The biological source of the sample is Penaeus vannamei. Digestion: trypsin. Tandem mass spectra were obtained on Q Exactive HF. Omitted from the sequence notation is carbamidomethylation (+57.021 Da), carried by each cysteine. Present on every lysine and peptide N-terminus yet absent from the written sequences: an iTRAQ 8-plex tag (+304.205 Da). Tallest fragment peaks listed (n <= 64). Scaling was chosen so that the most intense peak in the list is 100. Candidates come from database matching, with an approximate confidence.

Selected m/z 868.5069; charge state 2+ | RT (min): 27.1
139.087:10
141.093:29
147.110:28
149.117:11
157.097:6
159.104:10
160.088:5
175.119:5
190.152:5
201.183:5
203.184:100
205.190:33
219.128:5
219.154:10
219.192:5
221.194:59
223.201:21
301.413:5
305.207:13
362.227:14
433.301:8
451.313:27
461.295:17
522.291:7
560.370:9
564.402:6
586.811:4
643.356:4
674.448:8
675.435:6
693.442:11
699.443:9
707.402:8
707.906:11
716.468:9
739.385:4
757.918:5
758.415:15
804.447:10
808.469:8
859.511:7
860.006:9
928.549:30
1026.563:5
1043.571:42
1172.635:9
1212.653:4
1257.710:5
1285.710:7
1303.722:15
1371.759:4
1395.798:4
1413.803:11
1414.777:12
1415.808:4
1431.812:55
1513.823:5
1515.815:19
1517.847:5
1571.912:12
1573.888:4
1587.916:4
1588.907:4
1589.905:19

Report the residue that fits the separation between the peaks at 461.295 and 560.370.
It works out to 99.075, which fits valine (V) (residue mass 99.068).

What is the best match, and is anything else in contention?
GVVRPDDELK
Est. probability: 0.99

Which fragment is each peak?
1043.571 (b7); 928.549 (b6); 451.313 (y1); 461.295 (b2); 362.227 (b1); 693.442 (y3); 560.370 (b3); 1172.635 (b8); 860.006 (p-NH3²⁺); 699.443 (b4-NH3); 716.468 (b4); 433.301 (a2); 808.469 (y4); 859.511 (p-H2O²⁺); 1285.710 (b9); 522.291 (b7²⁺); 564.402 (y2); 675.435 (y3-H2O); 1026.563 (b7-NH3); 1257.710 (y8-H2O); 643.356 (b9²⁺); 586.811 (b8²⁺)

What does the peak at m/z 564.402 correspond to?
m/z 564.402 is assigned as y2, that is, the last 2 residues (LK), charge 1+.

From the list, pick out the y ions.
y1, y2, y3 and y4.